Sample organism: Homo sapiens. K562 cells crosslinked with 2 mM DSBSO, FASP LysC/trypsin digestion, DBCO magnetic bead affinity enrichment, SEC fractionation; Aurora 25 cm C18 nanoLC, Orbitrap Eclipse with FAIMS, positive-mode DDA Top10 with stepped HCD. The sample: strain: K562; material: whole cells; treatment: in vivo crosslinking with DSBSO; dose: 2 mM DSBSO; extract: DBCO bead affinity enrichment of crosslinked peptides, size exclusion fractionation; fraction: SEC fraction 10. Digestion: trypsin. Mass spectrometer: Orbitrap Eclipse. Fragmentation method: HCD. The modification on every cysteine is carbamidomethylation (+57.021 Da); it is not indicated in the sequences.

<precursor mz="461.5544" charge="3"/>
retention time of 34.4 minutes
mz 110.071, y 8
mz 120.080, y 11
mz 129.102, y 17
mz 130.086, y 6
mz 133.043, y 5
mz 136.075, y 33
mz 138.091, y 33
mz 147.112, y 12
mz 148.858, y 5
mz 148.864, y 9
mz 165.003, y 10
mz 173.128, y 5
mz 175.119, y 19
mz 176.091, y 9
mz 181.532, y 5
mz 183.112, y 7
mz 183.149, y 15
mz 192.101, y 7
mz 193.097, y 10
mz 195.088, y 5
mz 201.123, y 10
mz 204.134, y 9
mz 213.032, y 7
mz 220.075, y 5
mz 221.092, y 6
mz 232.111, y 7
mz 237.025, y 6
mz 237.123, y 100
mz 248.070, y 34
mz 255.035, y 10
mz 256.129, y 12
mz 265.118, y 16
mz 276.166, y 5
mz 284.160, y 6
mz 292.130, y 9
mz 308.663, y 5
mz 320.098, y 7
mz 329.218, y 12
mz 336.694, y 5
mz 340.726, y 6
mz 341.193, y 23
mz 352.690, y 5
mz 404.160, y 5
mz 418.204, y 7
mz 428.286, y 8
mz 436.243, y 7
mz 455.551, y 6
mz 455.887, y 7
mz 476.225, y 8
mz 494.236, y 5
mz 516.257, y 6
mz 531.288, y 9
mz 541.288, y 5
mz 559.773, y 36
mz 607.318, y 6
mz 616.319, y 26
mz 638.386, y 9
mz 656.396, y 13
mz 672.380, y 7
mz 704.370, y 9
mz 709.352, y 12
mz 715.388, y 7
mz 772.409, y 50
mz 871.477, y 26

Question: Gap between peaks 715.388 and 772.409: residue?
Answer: The gap is 57.021, which matches glycine (G), residue mass 57.021.

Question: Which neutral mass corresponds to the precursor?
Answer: 1381.641 Da, the result of (m/z minus 1.00728) times 3.

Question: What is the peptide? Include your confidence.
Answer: TYSCVGVFQHGK (confidence 0.99)

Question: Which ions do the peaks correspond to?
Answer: Imm-H at 110.071, Imm-F at 120.080, y1-18 at 129.102, y1-17 at 130.086, Imm-C(cam) at 133.043, Imm-Y at 136.075, y1 at 147.112, internal HG at 195.088, y2 at 204.134, internal SC-28 at 220.075, a2 at 237.123, internal SC at 248.070, b2 at 265.118, y5^2+ at 308.663, y3 at 341.193, internal SCVG at 404.160, y8^2+ at 436.243, parent-18^3+ at 455.551, parent-18^3+ isotope at 455.887, y9^2+ at 516.257, y10^2+ at 559.773, y5 at 616.319, y6 at 715.388, y7 at 772.409, y8 at 871.477